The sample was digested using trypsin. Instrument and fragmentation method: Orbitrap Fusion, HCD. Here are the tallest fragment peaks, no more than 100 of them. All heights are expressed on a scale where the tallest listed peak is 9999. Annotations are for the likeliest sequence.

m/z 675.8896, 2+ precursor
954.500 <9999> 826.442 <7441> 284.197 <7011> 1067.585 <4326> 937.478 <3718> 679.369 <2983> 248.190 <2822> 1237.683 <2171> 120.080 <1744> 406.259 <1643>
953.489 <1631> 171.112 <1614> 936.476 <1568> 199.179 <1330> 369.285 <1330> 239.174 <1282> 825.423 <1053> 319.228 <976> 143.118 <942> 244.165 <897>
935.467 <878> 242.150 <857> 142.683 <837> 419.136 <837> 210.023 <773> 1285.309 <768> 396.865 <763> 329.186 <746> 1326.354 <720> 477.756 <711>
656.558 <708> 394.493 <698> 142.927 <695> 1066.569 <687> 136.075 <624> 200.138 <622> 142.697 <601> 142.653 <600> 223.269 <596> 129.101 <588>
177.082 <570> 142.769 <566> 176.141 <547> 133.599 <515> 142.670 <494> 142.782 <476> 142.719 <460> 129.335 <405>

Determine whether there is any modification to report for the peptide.
Yes, the peptide bears carbamidomethylation on C7 and a SILAC label on K12.

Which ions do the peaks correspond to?
248.190: y2+
319.228: y3+
406.259: y4+
679.369: y6+
826.442: y7+
954.500: y8+
477.756: y8++
1067.585: y9+
1237.683: y11+
171.112: b2+
284.197: b3+
937.478: y8-NH3+
143.118: a2+
242.150: internal-IQ
120.080: imm F

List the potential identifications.
* IGLIQFC[Carbamidomethyl]LSAPK[Label:2H(4)] (99%)

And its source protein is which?
T-complex protein 1 subunit delta (CCT4, P50991), residues 246 to 257.

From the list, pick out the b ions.
b2 and b3.